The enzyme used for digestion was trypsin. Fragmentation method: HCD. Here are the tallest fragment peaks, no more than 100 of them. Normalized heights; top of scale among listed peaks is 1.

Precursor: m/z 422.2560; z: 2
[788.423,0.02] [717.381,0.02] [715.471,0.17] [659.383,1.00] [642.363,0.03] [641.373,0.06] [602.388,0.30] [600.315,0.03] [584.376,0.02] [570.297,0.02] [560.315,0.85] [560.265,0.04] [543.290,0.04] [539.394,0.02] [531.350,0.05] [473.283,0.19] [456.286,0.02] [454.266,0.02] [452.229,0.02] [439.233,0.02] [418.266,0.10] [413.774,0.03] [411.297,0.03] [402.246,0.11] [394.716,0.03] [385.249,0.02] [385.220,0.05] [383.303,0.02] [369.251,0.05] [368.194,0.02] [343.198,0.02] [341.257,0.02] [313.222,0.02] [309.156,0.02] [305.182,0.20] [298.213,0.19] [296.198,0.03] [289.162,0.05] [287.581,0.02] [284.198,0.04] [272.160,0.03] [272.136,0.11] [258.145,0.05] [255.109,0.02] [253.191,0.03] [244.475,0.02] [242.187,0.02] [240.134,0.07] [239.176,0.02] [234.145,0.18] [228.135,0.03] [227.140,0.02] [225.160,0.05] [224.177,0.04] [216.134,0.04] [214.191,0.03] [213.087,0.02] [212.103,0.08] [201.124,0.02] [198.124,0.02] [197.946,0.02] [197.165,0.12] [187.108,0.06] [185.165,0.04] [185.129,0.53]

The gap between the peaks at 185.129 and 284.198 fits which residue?
gap=99.069; residue=valine (V); residue mass=99.068

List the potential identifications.
AIVSALNR
Confidence in the match: confident, 99%
Other contenders: none close

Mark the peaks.
659.383 y(6); 560.315 y(5); 185.129 b(2); 473.283 y(4); 272.136 y(2)-NH3; 402.246 y(3); 240.134 internal VSA-H2O; 641.373 y(6)-H2O; 187.108 internal VS; 385.220 y(3)-NH3; 289.162 y(2); 258.145 internal VSA; 543.290 y(5)-NH3; 284.198 b(3); 272.160 internal SAL; 228.135 internal LN; 642.363 y(6)-NH3

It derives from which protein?
2-isopropylmalate synthase (leuA-2, Q8KAP9), residues 551 to 558.

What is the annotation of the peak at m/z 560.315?
m/z 560.315, ion y(5), the last 5 residues (SALNR), charge 1+.